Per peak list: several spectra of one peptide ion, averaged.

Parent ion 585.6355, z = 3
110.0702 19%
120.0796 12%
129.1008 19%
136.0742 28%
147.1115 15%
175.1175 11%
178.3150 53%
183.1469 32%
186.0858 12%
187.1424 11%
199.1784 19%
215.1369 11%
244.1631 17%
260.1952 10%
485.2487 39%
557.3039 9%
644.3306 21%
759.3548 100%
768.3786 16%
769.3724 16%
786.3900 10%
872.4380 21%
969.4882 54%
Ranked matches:
1) ANTGVTLEPIN[Deamidated]SQNAPK	0.98
Modifications: deamidation on N11; Chemical formula: C74H123N21O28; Explained intensity: 67%; From protein: Glutamate/gamma-aminobutyrate antiporter (gadC, P63235); Location: 473-489
Labelled peaks:
y1-H2O: 129.10
y1: 147.11
b2: 186.09
internal TL-CO: 187.14
internal TL: 215.14
y2: 244.16
y9^2: 485.25
y5: 557.30
y6: 644.33
y7: 759.35
b8-H2O: 768.38
b8-NH3: 769.37
b8: 786.39
y8: 872.44
y9: 969.49

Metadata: The specimen is from Escherichia coli. Fragment ions were generated by HCD.